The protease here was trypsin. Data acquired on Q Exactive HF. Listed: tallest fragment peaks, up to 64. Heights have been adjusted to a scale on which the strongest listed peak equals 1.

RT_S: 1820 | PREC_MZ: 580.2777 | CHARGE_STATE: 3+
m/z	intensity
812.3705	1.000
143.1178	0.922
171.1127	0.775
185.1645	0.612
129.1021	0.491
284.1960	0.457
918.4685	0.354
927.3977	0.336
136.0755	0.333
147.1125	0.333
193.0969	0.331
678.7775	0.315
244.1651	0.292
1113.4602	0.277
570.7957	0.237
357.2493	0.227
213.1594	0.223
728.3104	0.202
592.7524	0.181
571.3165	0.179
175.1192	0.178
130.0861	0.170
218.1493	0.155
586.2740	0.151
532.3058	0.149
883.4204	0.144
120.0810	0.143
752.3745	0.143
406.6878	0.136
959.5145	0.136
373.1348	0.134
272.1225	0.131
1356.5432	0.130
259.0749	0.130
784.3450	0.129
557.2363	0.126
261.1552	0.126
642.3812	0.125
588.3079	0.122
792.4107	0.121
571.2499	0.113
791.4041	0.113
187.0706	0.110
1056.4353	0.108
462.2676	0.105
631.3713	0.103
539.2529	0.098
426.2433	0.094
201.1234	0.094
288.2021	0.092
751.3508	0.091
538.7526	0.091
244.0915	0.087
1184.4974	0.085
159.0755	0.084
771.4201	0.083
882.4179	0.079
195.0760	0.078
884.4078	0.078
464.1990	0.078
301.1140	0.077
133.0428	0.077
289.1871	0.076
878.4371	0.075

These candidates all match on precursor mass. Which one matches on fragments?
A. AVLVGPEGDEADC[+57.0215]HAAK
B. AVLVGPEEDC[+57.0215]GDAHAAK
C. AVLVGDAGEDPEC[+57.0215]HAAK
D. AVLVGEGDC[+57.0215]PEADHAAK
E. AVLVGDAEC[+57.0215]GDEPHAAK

C: AVLVGDAGEDPEC[+57.0215]HAAK.

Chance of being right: 90%
Assigned peaks:
147.11,y1
218.15,y2
289.19,y3
426.24,y4
586.27,y5
812.37,y7
406.69,y7++
927.40,y8
464.20,y8++
1056.44,y9
1113.46,y10
557.24,y10++
1184.50,y11
592.75,y11++
1356.54,y13
678.78,y13++
728.31,y14++
171.11,b2
284.20,b3
129.10,y1-H2O
130.09,y1-NH3
201.12,y2-NH3
143.12,a2
159.08,internal DA-CO
185.16,internal VL-CO
187.07,internal DA
213.16,internal VL
244.09,internal GDA
272.12,internal VGD
301.11,internal GDAG
373.13,internal DAGE
133.04,immonium C(cam)